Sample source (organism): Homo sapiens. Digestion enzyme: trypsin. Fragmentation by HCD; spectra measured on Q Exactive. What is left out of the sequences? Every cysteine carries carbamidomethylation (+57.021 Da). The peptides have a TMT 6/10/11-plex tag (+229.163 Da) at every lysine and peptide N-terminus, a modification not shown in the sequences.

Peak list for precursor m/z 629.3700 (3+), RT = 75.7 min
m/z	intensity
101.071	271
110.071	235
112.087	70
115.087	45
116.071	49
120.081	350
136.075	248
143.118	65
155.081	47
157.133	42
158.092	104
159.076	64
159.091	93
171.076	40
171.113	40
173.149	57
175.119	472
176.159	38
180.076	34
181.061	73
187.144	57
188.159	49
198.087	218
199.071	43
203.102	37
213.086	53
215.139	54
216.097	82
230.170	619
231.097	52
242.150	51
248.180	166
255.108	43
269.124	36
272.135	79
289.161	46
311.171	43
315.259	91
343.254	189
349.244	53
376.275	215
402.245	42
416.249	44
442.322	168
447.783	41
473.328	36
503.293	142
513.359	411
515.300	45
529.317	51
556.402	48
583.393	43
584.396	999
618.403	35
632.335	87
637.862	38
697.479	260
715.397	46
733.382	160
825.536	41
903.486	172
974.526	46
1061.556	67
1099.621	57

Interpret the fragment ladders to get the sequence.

The precursor appears at m/z 629.3700 with charge 3+; its neutral mass is 1885.088 Da.

The y-ion series, read from the C-terminus, with a start of 19.018 (water plus a proton):
y1 175.119: +156.101 = R
y2 289.161: +114.042 = N
y3 402.245: +113.084 = L/I
y4 503.293: +101.048 = T
y5 632.335: +129.042 = E
y6 733.382: +101.047 = T
y8 903.486: +170.104 = perhaps A + V, or G + L/I (order unknown)
y9 974.526: +71.040 = A
y10 1061.556: +87.030 = S
The gap from the last y ion to the whole peptide (MH+) is 824.54, which corresponds to an unassigned stretch

b ladder, read from the N-terminal end, beginning with a proton (1.007):
b1 343.254: +342.247 = L/I with the terminal +229.16
b2 442.322: +99.068 = V
b3 513.359: +71.037 = A
b4 584.396: +71.037 = A
b5 697.479: +113.083 = L/I
b6 825.536: +128.057 = Q

So far the sequence reads LVAALQSA[170.104]TETLNR, with masses in place of the unread parts. Mass does not tell L from I, so L stands for either.

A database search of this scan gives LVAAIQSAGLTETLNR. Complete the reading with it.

170.104 Da is GL, whose residues add up to 170.106.
Its calculated mass is 1885.084 Da, and the precursor gives 1885.088.

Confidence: confident
Marked peaks: 584.396 (b4); 230.170 (tag ion); 175.119 (y1); 513.359 (b3); 101.071 (imm Q); 697.479 (b5); 198.087 (int(QS-H2O)); 343.254 (b1); 903.486 (y8); 442.322 (b2); 733.382 (y6); 503.293 (y4); 158.092 (y1-NH3); 315.259 (a1); 632.335 (y5); 216.097 (int(QS)); 272.135 (y2-NH3); 112.087 (imm R-NH3); 1061.556 (y10); 143.118 (int(VA-CO)); 159.076 (int(SA)); 187.144 (int(LT-CO)); 215.139 (int(LT)); 213.086 (int(TE-H2O)); 231.097 (int(TE)); 242.150 (int(IQ)); 556.402 (a4); 289.161 (y2); 974.526 (y9); 402.245 (y3); 825.536 (b6); 171.113 (int(VA)); 203.102 (int(TE-CO))